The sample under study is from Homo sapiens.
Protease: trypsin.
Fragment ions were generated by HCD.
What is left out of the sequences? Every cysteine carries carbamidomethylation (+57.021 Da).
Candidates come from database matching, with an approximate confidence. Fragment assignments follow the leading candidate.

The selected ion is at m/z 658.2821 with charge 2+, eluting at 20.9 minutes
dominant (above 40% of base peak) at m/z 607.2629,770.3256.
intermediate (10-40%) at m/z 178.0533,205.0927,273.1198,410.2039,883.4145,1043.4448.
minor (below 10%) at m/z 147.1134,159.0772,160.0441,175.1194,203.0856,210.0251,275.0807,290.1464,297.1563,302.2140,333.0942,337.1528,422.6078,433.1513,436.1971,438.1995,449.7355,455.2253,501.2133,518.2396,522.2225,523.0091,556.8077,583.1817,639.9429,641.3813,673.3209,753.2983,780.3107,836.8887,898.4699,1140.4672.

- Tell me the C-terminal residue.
  Residue: arginine (R).

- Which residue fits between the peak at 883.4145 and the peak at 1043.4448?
  It works out to 160.0303, which fits cysteine (C) with carbamidomethylation (residue mass 160.0306).

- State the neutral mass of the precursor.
  Taking the proton mass 1.00728 off the m/z and then multiplying by 2 gives 1314.550 Da.

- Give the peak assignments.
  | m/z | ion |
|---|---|
| 770.3256 | y6 |
| 607.2629 | y5 |
| 883.4145 | y7 |
| 1043.4448 | y8 |
| 273.1198 | b3 |
| 275.0807 | internal-NC |
| 175.1194 | y1 |
| 433.1513 | b4 |
| 159.0772 | b2 |
| 753.2983 | y6-NH3 |
| 436.1971 | y3 |
| 1140.4672 | y9-NH3 |
| 522.2225 | y8(2+) |

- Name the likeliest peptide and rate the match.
  TGNCLYGNTCR 0.99